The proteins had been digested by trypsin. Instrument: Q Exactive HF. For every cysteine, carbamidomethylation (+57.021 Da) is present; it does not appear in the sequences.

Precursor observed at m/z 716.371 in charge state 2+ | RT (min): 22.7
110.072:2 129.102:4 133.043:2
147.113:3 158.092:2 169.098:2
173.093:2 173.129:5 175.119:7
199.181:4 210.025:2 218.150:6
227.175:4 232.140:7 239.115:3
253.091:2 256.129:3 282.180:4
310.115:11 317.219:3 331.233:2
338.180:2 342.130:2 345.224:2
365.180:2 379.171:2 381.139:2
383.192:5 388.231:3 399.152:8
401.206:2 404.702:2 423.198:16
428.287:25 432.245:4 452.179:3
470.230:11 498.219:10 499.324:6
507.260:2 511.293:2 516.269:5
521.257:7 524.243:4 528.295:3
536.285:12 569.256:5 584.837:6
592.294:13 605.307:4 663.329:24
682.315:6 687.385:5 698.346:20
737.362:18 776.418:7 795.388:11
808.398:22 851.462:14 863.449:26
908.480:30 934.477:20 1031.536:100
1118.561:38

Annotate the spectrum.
{"y11": 1031.536, "y12": 1118.561, "y9": 863.449, "y7": 663.329, "y10": 934.477, "y6": 592.294, "y5": 521.257, "y8": 776.418, "y11(2+)": 516.269, "b4-H2O": 383.192, "y1-H2O": 129.102, "y1": 147.113, "int. SPA": 256.129, "b4": 401.206, "y11-H2O(2+)": 507.260, "a2": 173.093, "int. PA": 169.098}

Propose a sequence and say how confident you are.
{"EALSPASIAASEASK": "99%"}

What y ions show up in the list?
y1, y5, y6, y7, y8, y9, y10, y11 and y12.

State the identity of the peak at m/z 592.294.
Assignment for m/z 592.294: y6, i.e. the last 6 residues (ASEASK), charge 1+.

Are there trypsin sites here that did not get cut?
Zero missed sites.

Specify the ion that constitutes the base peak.
The signal at m/z 1031.536 is annotated y11: the last 11 residues (PASIAASEASK), charge 1+.